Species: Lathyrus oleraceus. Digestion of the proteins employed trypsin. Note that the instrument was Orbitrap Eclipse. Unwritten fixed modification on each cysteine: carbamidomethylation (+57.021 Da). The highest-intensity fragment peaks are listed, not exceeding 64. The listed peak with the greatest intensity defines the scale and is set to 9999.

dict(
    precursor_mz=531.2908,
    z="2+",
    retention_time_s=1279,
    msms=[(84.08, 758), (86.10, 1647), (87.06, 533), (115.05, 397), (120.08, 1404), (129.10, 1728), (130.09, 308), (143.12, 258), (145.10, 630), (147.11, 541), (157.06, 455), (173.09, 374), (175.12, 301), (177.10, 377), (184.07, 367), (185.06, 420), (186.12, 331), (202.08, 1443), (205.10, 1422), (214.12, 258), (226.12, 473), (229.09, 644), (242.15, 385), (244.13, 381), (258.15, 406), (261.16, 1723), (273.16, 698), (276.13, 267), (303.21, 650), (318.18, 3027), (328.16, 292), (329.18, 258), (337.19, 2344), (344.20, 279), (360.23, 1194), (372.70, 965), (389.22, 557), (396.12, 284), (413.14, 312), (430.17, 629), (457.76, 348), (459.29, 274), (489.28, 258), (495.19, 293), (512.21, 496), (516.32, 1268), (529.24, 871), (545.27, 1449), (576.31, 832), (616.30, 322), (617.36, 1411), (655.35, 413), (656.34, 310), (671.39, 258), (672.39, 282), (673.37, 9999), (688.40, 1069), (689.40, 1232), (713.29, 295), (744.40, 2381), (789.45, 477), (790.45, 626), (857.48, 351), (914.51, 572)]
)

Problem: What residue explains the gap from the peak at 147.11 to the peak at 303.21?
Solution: The step is 156.10; arginine (R) has residue mass 156.10 and matches it.

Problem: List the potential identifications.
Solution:
1. FGLAPSAN[Deamidated]RK - near certain

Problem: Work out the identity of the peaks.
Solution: 147.11 (y1) | 303.21 (y2) | 489.28 (y4) | 576.31 (y5) | 673.37 (y6) | 337.19 (y6++) | 744.40 (y7) | 372.70 (y7++) | 857.48 (y8) | 914.51 (y9) | 457.76 (y9++) | 205.10 (b2) | 318.18 (b3) | 389.22 (b4) | 129.10 (y1-H2O) | 130.09 (y1-NH3) | 655.35 (y6-H2O) | 656.34 (y6-NH3) | 177.10 (a2) | 242.15 (internal GLA) | 84.08 (immonium K-NH3) | 86.10 (immonium L/I) | 120.08 (immonium F)

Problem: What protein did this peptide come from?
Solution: Photosystem I reaction center subunit psaK, chloroplastic (KIW84_061056, A0A9D5A3M0, Pisum sativum), residues 70 to 79 (not unique: other genes encoding it, 2).

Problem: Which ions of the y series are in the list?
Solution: y1, y2, y4, y5, y6, y7, y8 and y9.

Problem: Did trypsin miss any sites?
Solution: 1 (after R9).